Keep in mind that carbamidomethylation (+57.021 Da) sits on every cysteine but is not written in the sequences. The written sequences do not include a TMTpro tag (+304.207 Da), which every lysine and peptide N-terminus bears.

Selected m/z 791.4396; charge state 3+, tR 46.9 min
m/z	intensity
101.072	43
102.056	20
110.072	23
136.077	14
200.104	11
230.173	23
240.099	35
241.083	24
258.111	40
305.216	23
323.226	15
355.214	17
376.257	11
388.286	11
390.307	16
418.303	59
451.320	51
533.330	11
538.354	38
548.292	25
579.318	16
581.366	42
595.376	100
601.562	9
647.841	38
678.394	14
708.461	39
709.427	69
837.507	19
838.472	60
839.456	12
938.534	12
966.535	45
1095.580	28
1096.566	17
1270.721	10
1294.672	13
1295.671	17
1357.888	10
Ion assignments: 451.320 -> y1 +K, 538.354 -> y2 +S, 595.376 -> y3 +G, 708.461 -> y4 +L, 837.507 -> y5 +E, 418.303 -> b1 +I, 581.366 -> b2 +Y, 709.427 -> b3 +Q, 838.472 -> b4 +E, 966.535 -> b5 +Q, 1095.580 -> b6 +E, 1294.672 -> b8 +QA, 390.307 -> a1, 938.534 -> a5, 200.104 -> internal-QA, 240.099 -> internal-QE-H2O, 258.111 -> internal-QE, 101.072 -> immonium Q, 102.056 -> immonium E, 136.077 -> immonium Y, 305.216 -> tag ion, 1295.671 -> b8 13C
Hits:
1) IYQEQEQALQELGSK - near certain
Formula: C92[13C]14H172N22[15N]4O34
Mass error: +3.8 ppm
Share of listed intensity explained: 73%
Organism: Mus musculus
Precursor neutral mass: 2371.297 Da
Order taken from the database: Q7-A8, L9-Q10

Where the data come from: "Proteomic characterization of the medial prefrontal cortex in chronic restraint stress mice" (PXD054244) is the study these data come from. Derived from Mus musculus. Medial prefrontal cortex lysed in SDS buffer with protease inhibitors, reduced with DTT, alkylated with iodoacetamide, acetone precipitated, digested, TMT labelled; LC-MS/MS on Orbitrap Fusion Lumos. Experimental condition: material: medial prefrontal cortex. Proteolysis was carried out with trypsin. What were the spectra measured on? Orbitrap Fusion Lumos.